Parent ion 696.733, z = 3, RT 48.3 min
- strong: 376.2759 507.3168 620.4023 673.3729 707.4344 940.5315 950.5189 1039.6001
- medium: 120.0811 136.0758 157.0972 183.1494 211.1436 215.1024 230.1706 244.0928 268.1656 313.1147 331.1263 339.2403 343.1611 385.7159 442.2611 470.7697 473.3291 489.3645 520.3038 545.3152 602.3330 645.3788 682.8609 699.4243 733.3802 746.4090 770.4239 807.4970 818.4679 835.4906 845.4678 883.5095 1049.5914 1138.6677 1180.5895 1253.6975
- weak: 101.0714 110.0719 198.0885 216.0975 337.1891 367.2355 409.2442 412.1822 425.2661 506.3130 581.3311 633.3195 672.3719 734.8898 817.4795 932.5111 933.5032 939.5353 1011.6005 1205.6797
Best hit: (+229.16)-SLDGAPIGVVDQSLMK(+229.16) 99%
Mods: a TMT 6/10/11-plex tag on the N-terminus and a TMT 6/10/11-plex tag on K16
Elemental formula: C86[13C]8H160N20[15N]2O28S
Monoisotopic mass: 2087.1702 Da
Share of listed intensity explained: 79%
Backbone bonds with an ion: 13 of 15
Observed mass: 2087.177 Da
Marked peaks:
101.0714,immonium Q
157.0972,internal-GV
183.1494,internal-PI-CO
198.0885,internal-QS-H2O
211.1436,internal-PI
215.1024,internal-VD
216.0975,internal-QS
230.1706,intact tag
244.0928,internal-DQ
268.1656,internal-PIG
313.1147,internal-DQS-H2O
331.1263,internal-DQS
343.1611,internal-VDQ
367.2355,internal-PIGV
376.2759,y1
409.2442,y5-H2O^2
507.3168,y2
545.3152,b3
581.3311,internal-PIGVVD
602.3330,b4
620.4023,y3
645.3788,a5
673.3729,b5
707.4344,y4
770.4239,b6
817.4795,y5-H2O
818.4679,y5-NH3
835.4906,y5
883.5095,b7
932.5111,y6-H2O
940.5315,b8
950.5189,y6
1011.6005,a9
1039.6001,b9
1049.5914,y7
1138.6677,b10
1205.6797,y9
1253.6975,b11

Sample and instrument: Biological source: Rattus norvegicus. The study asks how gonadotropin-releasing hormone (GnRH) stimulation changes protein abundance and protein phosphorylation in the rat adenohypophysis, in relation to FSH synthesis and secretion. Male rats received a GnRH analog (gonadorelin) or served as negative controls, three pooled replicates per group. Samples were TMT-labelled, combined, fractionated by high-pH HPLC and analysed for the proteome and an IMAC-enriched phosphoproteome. Sample details: material: adenohypophysis; multiplexed conditions: negative control and GnRH (gonadorelin) treated. Protein cleavage by trypsin. The instrument in this experiment was Q Exactive HF; ions were fragmented by HCD.